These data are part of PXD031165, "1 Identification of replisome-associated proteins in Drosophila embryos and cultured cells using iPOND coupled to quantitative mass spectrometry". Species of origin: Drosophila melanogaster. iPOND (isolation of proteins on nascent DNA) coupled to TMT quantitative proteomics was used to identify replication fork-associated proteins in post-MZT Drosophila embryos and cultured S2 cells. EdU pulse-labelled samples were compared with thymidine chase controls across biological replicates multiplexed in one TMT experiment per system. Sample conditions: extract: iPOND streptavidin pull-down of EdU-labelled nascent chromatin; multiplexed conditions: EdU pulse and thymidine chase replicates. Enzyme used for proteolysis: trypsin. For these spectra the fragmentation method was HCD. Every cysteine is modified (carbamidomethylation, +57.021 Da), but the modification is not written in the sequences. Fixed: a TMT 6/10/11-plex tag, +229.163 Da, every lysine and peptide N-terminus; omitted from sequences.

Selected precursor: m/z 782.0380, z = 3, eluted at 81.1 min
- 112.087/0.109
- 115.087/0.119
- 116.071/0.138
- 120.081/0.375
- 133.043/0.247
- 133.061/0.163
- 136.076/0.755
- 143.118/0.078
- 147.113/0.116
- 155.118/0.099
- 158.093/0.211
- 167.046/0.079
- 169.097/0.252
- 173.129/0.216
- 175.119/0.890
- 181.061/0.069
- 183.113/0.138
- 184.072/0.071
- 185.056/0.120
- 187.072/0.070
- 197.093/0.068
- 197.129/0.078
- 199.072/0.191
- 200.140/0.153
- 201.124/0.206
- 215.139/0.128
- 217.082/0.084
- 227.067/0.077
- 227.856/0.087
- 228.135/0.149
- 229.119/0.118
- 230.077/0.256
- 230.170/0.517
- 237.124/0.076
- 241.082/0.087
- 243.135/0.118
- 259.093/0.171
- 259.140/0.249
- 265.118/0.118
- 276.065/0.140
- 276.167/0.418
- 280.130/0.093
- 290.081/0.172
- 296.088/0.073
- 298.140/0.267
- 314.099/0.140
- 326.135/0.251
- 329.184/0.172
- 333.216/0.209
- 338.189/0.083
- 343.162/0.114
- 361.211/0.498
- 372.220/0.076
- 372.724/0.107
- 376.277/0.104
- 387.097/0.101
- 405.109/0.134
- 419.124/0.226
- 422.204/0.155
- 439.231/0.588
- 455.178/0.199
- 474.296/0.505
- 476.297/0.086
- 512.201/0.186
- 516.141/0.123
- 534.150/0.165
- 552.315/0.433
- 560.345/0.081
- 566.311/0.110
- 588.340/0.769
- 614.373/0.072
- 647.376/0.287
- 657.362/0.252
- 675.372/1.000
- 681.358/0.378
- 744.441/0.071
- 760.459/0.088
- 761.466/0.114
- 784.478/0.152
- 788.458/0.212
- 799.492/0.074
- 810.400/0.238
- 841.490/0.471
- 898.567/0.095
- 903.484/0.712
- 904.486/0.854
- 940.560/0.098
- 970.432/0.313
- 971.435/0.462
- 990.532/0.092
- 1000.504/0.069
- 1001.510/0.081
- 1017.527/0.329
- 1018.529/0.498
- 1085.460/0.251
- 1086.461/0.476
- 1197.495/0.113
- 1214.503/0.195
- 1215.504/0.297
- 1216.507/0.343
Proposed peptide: MLNSLDNLEDCEEIYTR (prob. 99%)
Mods: only the fixed ones
Chemical formula: C95[13C]4H159N24[15N]O36S2
Theoretical neutral mass: 2343.0926 Da
Matched intensity: 62%
Bonds covered: 16 of 16
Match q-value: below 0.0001
From protein: Troponin C-akin-1 protein (Tina-1, Q9W0Y1)
Species: Drosophila melanogaster
Neutral mass: 2343.092 Da
Ions assigned: imm(R-NH3) at 112.087, imm(C(cam)) at 133.043, imm(Y) at 136.076, y1-NH3+ at 158.093, SL-CO internal at 173.129, y1+ at 175.119, SL-H2O internal at 183.113, LN-CO internal at 200.140, SL internal at 201.124, LE-CO internal at 215.139, LN internal at 228.135, LD internal at 229.119, DN internal at 230.077, cleaved tag at 230.170, YT-CO internal at 237.124, EE-H2O internal at 241.082, LE internal at 243.135, EE internal at 259.093, y2-NH3+ at 259.140, YT internal at 265.118, DC internal at 276.065, y2+ at 276.167, CE internal at 290.081, a1+ at 333.216, LDN internal at 343.162, b1+ at 361.211, EDC-H2O internal at 387.097, EDC internal at 405.109, CEE internal at 419.124, y3-NH3+ at 422.204, y3+ at 439.231, b2+ at 474.296, EDCE internal at 534.150, y4+ at 552.315, a3+ at 560.345, b3+ at 588.340, a4+ at 647.376, b4-H2O+ at 657.362, b4+ at 675.372, y5+ at 681.358, a5+ at 760.459, b5+ at 788.458, y6+ at 810.400, b6+ at 903.484, y7+ at 970.432, b7-NH3+ at 1000.504, b7-NH3+ M+1 at 1001.510, b7+ at 1017.527, y8+ at 1085.460, y9+ at 1214.503